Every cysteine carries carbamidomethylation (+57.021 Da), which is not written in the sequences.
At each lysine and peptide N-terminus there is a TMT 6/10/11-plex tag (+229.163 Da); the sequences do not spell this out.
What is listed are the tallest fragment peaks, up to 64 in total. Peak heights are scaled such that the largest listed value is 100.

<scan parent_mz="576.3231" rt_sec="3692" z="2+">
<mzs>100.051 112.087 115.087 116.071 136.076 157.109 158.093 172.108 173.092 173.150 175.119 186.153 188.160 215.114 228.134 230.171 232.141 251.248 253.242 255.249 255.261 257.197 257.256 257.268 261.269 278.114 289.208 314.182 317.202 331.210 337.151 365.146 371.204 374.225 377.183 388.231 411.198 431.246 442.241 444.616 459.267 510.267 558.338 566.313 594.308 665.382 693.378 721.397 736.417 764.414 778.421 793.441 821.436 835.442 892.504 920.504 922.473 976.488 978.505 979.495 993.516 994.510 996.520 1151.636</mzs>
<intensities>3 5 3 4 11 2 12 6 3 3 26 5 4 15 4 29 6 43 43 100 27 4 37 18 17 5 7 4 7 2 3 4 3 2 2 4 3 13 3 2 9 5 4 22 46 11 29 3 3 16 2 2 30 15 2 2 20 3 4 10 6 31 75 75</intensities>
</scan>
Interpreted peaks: 112.087 is imm R-NH3; 136.076 is imm Y; 157.109 is y1-H2O; 158.093 is y1-NH3; 175.119 is y1; 215.114 is y2-NH3; 228.134 is int. VAG; 230.171 is cleaved tag; 232.141 is y2; 278.114 is int. GGY; 289.208 is a1; 314.182 is y3-NH3; 317.202 is b1; 331.210 is y3; 371.204 is y4-NH3; 374.225 is b2; 377.183 is int. GGYV; 388.231 is y4; 431.246 is b3; 442.241 is y5-NH3; 459.267 is y5; 558.338 is y6; 566.313 is a4; 594.308 is b4; 665.382 is a5; 693.378 is b5; 721.397 is y7; 736.417 is a6; 764.414 is b6; 778.421 is y8; 793.441 is a7; 821.436 is b7; 835.442 is y9; 892.504 is a8; 920.504 is b8; 1151.636 is prec
Peptide call: SGGYVAGVGR
Probability correct: 99%
Close rivals: none found
Calculated mass: 1150.6298 Da; Precursor error: +1.6 ppm; Matched intensity: 47%; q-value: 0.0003; Neutral mass: 1150.632 Da; Order not fixed by the main ion series: none

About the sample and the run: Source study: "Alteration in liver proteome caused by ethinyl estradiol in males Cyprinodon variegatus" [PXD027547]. Organism: Cyprinodon variegatus. Conditions of this sample: run type: fraction series; material: liver; sex: male; TMT mix: 5 ethinyl estradiol 100 ng/L pools and 5 solvent control (DMSO) pools; time: 7 days exposure. Digest: trypsin. Acquired on LTQ Orbitrap Elite.